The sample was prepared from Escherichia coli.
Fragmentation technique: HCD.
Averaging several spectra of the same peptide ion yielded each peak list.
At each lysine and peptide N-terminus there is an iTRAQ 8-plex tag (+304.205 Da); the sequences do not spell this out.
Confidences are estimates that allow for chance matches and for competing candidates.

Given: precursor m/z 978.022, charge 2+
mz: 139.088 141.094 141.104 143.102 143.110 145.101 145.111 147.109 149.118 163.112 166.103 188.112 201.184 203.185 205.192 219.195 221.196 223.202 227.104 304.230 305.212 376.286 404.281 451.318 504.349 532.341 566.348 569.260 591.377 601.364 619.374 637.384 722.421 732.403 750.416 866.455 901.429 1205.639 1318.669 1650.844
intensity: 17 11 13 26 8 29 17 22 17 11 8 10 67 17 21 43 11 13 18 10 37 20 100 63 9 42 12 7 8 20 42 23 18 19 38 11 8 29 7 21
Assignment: VQSMPEINDADK [0.99]
Monoisotopic mass: 1954.0291 Da
Explained intensity: 57%
Protein match: Outer membrane protein assembly factor BamA (bamA, P0A940)
Position in protein: 322-333
Order taken from the database: P5-I7, N8-D9
Peak annotations: int PE = 227.10 | tag ion = 305.21 | a1 = 376.29 | b1 = 404.28 | y1 = 451.32 | a2 = 504.35 | b2 = 532.34 | y2 = 566.35 | int PEIND = 569.26 | a3 = 591.38 | b3-H2O = 601.36 | b3 = 619.37 | y3 = 637.38 | a4 = 722.42 | b4-H2O = 732.40 | b4 = 750.42 | y5 = 866.46 | y8 = 1205.64 | b9 = 1318.67